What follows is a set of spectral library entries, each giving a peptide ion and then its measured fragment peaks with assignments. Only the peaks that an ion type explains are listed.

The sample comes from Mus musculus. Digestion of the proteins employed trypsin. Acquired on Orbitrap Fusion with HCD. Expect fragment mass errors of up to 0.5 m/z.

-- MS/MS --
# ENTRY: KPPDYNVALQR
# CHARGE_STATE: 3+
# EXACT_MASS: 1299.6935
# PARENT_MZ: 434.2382
mz	height	annotation
136.20	28	imm. Y
157.11	9	y1-H2O
175.16	22	y1
208.92	9	y3^2
226.17	12	b2
286.21	12	y2-NH3
303.23	30	y2
358.29	8	b6^2
416.27	87	y3
417.27	21	y3+i
438.24	19	b4
487.31	100	y4
488.28	28	y4+i
586.38	22	y5
601.25	17	b5
602.26	7	b5+i
698.28	19	b6-NH3
699.24	6	b6-NH3+i
715.34	48	b6
716.30	20	b6+i
814.34	14	b7
815.39	8	b7+i
How sure: almost certain, 99%